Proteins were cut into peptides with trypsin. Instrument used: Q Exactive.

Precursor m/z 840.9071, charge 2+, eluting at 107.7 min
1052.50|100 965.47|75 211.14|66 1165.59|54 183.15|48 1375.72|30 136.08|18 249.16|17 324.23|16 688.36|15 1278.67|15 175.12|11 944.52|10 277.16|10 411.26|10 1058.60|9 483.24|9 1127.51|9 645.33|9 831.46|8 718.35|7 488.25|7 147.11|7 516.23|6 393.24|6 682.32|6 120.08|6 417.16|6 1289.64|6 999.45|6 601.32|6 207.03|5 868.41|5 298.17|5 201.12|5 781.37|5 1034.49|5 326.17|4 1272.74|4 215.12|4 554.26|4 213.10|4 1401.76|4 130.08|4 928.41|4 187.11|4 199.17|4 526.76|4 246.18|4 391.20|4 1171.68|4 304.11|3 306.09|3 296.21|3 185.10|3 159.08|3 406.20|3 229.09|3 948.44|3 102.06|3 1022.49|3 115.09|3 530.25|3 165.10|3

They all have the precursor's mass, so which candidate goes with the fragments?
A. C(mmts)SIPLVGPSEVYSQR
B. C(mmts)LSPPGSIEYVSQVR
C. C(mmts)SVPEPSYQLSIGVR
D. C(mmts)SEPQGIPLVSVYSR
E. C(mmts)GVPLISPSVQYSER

C(mmts)GVPLISPSVQYSER, option E.

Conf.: 0.99
Ion assignments: y9 1052.50, y8 965.47, PL internal 211.14, y10 1165.59, PL-CO internal 183.15, y12 1375.72, imm. Y 136.08, PLI internal 324.23, y12++ 688.36, y11 1278.67, y1 175.12, PLIS internal 411.26, y8++ 483.24, b5 516.23, y5 682.32, b2 207.03, y7 868.41, y9-H2O 1034.49, y4 554.26, y9++ 526.76, VQY internal 391.20, b3 306.09, y8-NH3 948.44, imm. E 102.06